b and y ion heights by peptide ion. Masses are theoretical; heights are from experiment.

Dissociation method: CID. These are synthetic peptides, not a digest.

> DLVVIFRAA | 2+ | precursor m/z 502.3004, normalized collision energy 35
914.546:10 b8
888.567:2 y8
843.509:40 b7
775.482:25 y7
687.408:14 b6
676.414:100 y6
577.346:73 y5
540.339:44 b5
464.262:59 y4
457.777:50 b8++
444.787:22 y8++
427.255:63 b4
422.258:27 b7++
388.245:12 y7++
328.187:59 b3
317.193:14 y3
229.118:31 b2
161.092:7 y2

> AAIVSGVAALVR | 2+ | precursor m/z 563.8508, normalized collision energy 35
984.620:5 y10
952.583:21 b11
871.536:41 y9
853.514:29 b10
772.468:100 y8
740.430:26 b9
685.436:81 y7
669.393:41 b8
628.414:19 y6
598.356:30 b7
529.346:51 y5
528.332:11 y11++
499.287:24 b6
492.814:35 y10++
458.309:48 y4
442.266:32 b5
436.272:7 y9++
387.271:29 y3
386.737:2 y8++
355.234:26 b4
343.221:6 y7++
274.187:26 y2
256.166:22 b3
175.119:7 y1

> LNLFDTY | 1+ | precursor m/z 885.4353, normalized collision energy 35
772.351:2 y6
704.361:100 b6
658.308:24 y5
603.314:51 b5
545.224:11 y4
488.287:21 b4
398.156:3 y3
341.218:20 b3
283.129:2 y2

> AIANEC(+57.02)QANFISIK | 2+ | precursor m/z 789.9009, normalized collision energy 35
1432.689:10 b13
1394.673:10 y12
1323.636:18 y11
1319.605:7 b12
1232.573:48 b11
1209.593:23 y10
1119.489:24 b10
1080.551:82 y9
972.420:9 b9
920.520:32 y8
858.377:13 b8
792.461:1 y7
754.382:5 y13++
721.424:48 y6
697.840:100 y12++
662.322:37 y11++
659.282:8 b6
607.381:33 y5
605.300:4 y10++
540.779:4 y9++
499.251:25 b5
460.313:39 y4
370.208:6 b4
347.229:80 y3
260.197:6 y2
256.166:3 b3

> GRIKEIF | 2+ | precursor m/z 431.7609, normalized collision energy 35
697.436:24 b6
649.392:2 y5
584.352:29 b5
536.308:1 y4
455.309:28 b4
408.213:1 y3
403.250:2 y6++
349.221:100 b6++
327.214:5 b3
292.679:10 b5++
279.170:12 y2
228.158:2 b4++
214.130:5 b2
166.086:16 y1

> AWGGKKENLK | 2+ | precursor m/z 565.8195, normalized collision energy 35
984.526:32 b9
873.515:64 y8
871.442:4 b8
816.494:12 y7
757.399:8 b7
631.377:24 y5
628.357:8 b6
530.301:48 y9++
503.282:8 y4
500.262:32 b5
492.767:28 b9++
437.261:100 y8++
436.225:8 b8++
408.751:4 y7++
374.240:20 y3
260.197:4 y2
258.124:24 b2

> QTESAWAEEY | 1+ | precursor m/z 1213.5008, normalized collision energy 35
1032.427:100 b9
984.395:7 y8
903.384:50 b8
855.352:12 y7
774.342:26 b7
768.320:8 y6
703.305:22 b6
697.283:38 y5
517.225:6 b5
511.203:2 y4
446.188:2 b4
440.166:3 y3
359.156:1 b3

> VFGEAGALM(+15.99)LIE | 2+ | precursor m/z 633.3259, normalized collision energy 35
1118.591:73 b11
1019.508:4 y10
1005.507:100 b10
892.423:36 b9
833.444:20 y8
762.407:13 y7
745.388:24 b8
705.385:7 y6
561.267:11 b6
521.264:33 y4
504.245:13 b5
433.208:13 b4
374.229:16 y3
304.166:2 b3
261.145:16 y2
247.144:4 b2

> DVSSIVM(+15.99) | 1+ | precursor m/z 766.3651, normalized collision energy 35
651.338:2 y6
601.319:100 b6
552.270:26 y5
502.251:45 b5
465.238:14 y4
389.167:3 b4
378.206:11 y3
302.135:2 b3
265.122:26 y2

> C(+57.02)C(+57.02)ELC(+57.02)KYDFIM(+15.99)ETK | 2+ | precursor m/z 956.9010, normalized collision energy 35
1665.642:15 b12
1463.691:23 y11
1389.564:46 b10
1350.607:46 y10
1276.479:15 b9
1190.576:38 y9
1129.411:100 b8
1062.481:69 y8
1014.384:15 b7
899.418:54 y7
883.848:15 b13++
851.321:23 b6
833.324:15 b12++
784.391:92 y6
723.226:23 b5
638.743:8 b9++
637.323:15 y5
563.195:31 b4
524.238:38 y4
450.111:46 b3
377.203:8 y3
321.069:15 b2

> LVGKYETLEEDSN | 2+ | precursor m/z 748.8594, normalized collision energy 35
1364.658:12 b12
1284.559:57 y11
1277.626:32 b11
1227.538:3 y10
1162.599:40 b10
1099.443:17 y9
1033.556:89 b9
936.379:5 y8
904.514:100 b8
807.337:47 y7
791.430:36 b7
706.289:31 y6
692.317:26 y12++
690.382:73 b6
682.833:87 b12++
642.783:38 y11++
639.317:21 b11++
593.205:57 y5
581.803:2 b10++
561.340:12 b5
464.162:24 y4
398.276:5 b4
335.120:9 y3
220.093:5 y2

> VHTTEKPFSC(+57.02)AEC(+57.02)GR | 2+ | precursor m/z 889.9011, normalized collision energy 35
1604.683:1 b14
1542.667:9 y13
1441.620:11 y12
1387.631:5 b12
1340.572:7 y11
1258.589:1 b11
1211.530:22 y10
1083.435:100 y9
986.382:3 y8
940.489:2 b8
840.367:16 y14++
839.313:7 y7
793.420:1 b7
771.837:28 y13++
752.281:3 y6
696.367:13 b6
606.268:3 y10++
592.251:2 y5
568.273:13 b5
542.221:1 y9++
521.214:2 y4
439.230:1 b4
392.171:4 y3
338.182:6 b3